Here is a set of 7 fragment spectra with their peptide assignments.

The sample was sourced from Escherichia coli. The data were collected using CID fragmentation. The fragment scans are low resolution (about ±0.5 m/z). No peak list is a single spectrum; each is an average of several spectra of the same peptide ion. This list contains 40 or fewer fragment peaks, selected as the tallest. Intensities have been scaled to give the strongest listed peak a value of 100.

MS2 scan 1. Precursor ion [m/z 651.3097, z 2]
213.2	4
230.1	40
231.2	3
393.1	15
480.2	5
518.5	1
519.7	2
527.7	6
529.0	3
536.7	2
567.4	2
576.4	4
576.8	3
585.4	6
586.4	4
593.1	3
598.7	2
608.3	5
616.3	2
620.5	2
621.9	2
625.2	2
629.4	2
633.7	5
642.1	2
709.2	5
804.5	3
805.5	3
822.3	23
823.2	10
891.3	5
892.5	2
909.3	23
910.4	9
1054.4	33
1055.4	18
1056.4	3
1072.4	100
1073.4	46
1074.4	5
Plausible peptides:
1. LNHNETLSYPN (confidence 99%)
PTMs: none
Backbone bonds with an ion: 5 of 10
Organism: Escherichia coli
Order not fixed by the main ion series: L1-E5, P10-N11
Fragment ions: 230.1 [y2], 393.1 [y3], 480.2 [y4], 536.7 [b9^2], 593.1 [y5], 608.3 [b5], 709.2 [b6], 822.3 [b7], 891.3 [b8-H2O], 909.3 [b8], 910.4 [b8 iso1], 1054.4 [b9-H2O], 1072.4 [b9], 1073.4 [b9 iso1]

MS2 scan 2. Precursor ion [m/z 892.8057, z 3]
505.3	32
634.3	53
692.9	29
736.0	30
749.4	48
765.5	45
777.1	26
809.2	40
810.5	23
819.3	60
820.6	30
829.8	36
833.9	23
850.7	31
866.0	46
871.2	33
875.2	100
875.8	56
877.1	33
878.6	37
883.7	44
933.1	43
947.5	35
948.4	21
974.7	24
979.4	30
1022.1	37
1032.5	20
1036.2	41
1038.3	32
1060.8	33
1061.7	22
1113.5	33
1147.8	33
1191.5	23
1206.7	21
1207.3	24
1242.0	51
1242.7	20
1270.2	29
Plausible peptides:
1. HGANLILLDISPEIEKLADELC[+57.0215]GR (confidence 99%)
PTMs: carbamidomethylation on C22
Backbone bonds with an ion: 11 of 23
Organism: Escherichia coli
Order not fixed by the main ion series: A3-I6, L8-D9, P12-L17, L21-R24
Fragment ions: 505.3 [y4], 634.3 [y5], 749.4 [y6], 765.5 [y13^2], 809.2 [y14^2], 820.6 [y7], 947.5 [b9], 948.4 [b9 iso1], 979.4 [y17^2], 1022.1 [b19^2], 1036.2 [y18^2], 1060.8 [b10], 1147.8 [b11], 1242.0 [y22^2], 1242.7 [b23-H2O^2], 1270.2 [y23^2]

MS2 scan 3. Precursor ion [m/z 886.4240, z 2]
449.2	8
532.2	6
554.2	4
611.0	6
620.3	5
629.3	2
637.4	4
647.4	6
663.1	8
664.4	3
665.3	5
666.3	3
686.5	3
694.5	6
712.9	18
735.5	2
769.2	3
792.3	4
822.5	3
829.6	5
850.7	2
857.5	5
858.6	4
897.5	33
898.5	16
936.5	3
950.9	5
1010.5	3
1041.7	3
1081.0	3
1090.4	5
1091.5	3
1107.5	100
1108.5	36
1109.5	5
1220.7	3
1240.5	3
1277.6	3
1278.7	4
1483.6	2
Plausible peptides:
1. MTDFGLPLPHMGWNR (confidence 99%)
PTMs: none
Backbone bonds with an ion: 9 of 14
Organism: Escherichia coli
Order not fixed by the main ion series: M1-D3, P9-H10, G12-W13, N14-R15
Fragment ions: 449.2 [y7^2], 532.2 [y4], 554.2 [y9^2], 611.0 [y10^2], 637.4 [a6], 663.1 [y5], 665.3 [b6], 712.9 [y12^2], 857.5 [b8-H2O], 897.5 [y7], 898.5 [y7 iso1], 1010.5 [y8], 1090.4 [y9-NH3], 1107.5 [y9], 1108.5 [y9 iso1], 1109.5 [b10], 1220.7 [y10], 1240.5 [b11], 1277.6 [y11], 1483.6 [b13]

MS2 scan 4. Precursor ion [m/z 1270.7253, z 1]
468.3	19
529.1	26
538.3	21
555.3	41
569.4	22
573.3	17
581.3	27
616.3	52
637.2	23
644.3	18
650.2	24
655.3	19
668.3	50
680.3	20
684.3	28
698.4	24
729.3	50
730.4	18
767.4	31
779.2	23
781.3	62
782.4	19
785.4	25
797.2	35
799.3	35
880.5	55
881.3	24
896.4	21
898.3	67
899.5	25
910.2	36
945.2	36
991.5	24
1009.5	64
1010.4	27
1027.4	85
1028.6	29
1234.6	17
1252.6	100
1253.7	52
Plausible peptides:
1. LLVSELSGVEPK (confidence 99%)
PTMs: none
Backbone bonds with an ion: 7 of 11
Organism: Escherichia coli
Order not fixed by the main ion series: L1-V3, S4-E5, P11-K12
Fragment ions: 529.1 [y5], 616.3 [y6], 637.2 [b6-H2O], 655.3 [b6], 729.3 [y7], 730.4 [y7 iso1], 781.3 [b8-H2O], 782.4 [b8-H2O iso1], 799.3 [b8], 880.5 [b9-H2O], 898.3 [b9], 945.2 [y9], 1009.5 [b10-H2O], 1010.4 [b10-H2O iso1], 1027.4 [b10], 1028.6 [b10 iso1], 1252.6 [precursor-H2O]

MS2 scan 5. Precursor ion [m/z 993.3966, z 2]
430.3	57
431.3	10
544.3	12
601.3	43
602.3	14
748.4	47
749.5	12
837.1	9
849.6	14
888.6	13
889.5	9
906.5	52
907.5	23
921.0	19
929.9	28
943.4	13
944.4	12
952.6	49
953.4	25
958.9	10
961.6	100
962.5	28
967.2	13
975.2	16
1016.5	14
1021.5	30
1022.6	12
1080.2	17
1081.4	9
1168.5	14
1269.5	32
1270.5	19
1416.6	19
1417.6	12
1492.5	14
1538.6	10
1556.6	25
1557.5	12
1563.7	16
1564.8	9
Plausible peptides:
1. M[+15.9949]M[+15.9949]QFM[+15.9949]TM[+15.9949]DGTFGNPASR (confidence 99%)
PTMs: oxidation on M1, oxidation on M2, oxidation on M5 and oxidation on M7
Backbone bonds with an ion: 11 of 16
Organism: Escherichia coli
Order not fixed by the main ion series: M1-Q3, P14-R17
Fragment ions: 430.3 [y4], 431.3 [y4 iso1], 544.3 [y5], 601.3 [y6], 602.3 [y6 iso1], 748.4 [y7], 749.5 [y7 iso1], 849.6 [y8], 906.5 [y9], 907.5 [y9 iso1], 1021.5 [y10], 1022.6 [y10 iso1], 1168.5 [y11], 1269.5 [y12], 1270.5 [y12 iso1], 1416.6 [y13], 1417.6 [y13 iso1], 1538.6 [b13-H2O], 1556.6 [b13], 1557.5 [b13 iso1], 1563.7 [y14], 1564.8 [y14 iso1]

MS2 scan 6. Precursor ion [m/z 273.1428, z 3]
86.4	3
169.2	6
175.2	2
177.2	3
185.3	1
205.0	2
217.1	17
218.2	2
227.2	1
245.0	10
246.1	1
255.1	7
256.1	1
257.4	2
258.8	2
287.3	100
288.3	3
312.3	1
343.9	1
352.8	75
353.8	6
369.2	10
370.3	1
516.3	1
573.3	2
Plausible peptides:
1. LMGFGHR (confidence 99%)
PTMs: none
Backbone bonds with an ion: 4 of 6
Organism: Escherichia coli
Order not fixed by the main ion series: G5-R7
Fragment ions: 217.1 [a2], 287.3 [y5^2], 352.8 [y6^2], 369.2 [y3], 370.3 [y3 iso1], 516.3 [y4], 573.3 [y5]

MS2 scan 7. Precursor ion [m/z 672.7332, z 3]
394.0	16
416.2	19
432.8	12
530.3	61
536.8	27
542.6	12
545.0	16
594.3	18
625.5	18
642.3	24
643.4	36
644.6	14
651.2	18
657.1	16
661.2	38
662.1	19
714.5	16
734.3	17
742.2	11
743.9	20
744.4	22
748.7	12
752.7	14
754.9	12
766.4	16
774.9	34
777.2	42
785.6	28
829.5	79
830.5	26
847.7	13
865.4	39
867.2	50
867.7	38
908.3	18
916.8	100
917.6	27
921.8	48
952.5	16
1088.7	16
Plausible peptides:
1. IAVYSSLIKLVDAINQLR (confidence 99%)
PTMs: none
Backbone bonds with an ion: 14 of 17
Organism: Escherichia coli
Order not fixed by the main ion series: S6-L7, I8-L10
Fragment ions: 416.2 [y3], 530.3 [y4], 545.0 [b10^2], 594.3 [b11^2], 642.3 [y11^2], 643.4 [y5], 644.6 [y5 iso1], 714.5 [y6], 734.3 [b7], 742.2 [y13^2], 744.4 [b14^2], 785.6 [y14^2], 829.5 [y7], 830.5 [y7 iso1], 865.4 [b16^2], 867.2 [y15^2], 916.8 [y16^2], 921.8 [b17^2], 952.5 [y17^2], 1088.7 [b10]